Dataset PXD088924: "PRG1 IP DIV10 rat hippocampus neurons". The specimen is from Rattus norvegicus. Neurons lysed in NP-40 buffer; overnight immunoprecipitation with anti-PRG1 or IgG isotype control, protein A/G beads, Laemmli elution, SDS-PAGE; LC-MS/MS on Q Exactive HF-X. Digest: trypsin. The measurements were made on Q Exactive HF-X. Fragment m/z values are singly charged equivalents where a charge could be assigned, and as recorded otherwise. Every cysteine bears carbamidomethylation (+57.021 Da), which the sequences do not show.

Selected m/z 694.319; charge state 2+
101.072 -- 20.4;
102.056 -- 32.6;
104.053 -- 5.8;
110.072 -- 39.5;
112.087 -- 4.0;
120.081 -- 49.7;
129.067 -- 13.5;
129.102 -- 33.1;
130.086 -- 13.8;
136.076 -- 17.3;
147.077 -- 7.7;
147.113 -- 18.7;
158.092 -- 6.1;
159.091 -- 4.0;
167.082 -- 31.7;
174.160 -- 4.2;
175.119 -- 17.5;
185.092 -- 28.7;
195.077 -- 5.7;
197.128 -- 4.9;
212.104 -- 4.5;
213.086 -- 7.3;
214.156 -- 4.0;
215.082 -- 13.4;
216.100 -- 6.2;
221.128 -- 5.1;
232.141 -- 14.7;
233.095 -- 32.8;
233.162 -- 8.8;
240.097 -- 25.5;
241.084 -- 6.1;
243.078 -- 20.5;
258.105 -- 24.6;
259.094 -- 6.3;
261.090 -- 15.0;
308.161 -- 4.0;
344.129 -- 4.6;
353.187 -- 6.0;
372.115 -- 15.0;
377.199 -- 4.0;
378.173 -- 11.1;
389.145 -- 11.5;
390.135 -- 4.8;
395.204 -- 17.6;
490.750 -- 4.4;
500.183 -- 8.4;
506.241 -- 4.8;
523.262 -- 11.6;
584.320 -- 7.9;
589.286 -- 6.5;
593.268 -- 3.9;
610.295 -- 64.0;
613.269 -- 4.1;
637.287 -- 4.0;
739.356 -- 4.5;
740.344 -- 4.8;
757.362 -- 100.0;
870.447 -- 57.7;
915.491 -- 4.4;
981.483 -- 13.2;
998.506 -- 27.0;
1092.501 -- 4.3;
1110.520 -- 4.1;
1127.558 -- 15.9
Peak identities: 175.12 is y1 | 232.14 is y2 | 395.20 is y3 | 523.26 is y4 | 610.30 is y5 | 757.36 is y6 | 870.45 is y7 | 998.51 is y8 | 1127.56 is y9 | 261.09 is b2 | 390.14 is b3 | 158.09 is y1-NH3 | 378.17 is y3-NH3 | 506.24 is y4-NH3 | 593.27 is y5-NH3 | 739.36 is y6-H2O | 740.34 is y6-NH3 | 981.48 is y8-NH3 | 490.75 is y8-H2O++ | 1110.52 is y9-NH3 | 243.08 is b2-H2O | 500.18 is b4-H2O | 613.27 is b5-H2O | 102.06 is a1 | 233.10 is a2 | 216.10 is internal SQ | 101.07 is Imm-Q | 104.05 is Imm-M | 112.09 is Imm-R-NH3 | 120.08 is Imm-F | 136.08 is Imm-Y
Assignment: EMEQLFSQYGR (firm)
Mods: none
Cleavages seen: 9 of 10
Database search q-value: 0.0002
Source protein: ELAV-like protein (Elavl3, A0A8I6ATM0)
Position in protein: 302-312
Species: Rattus norvegicus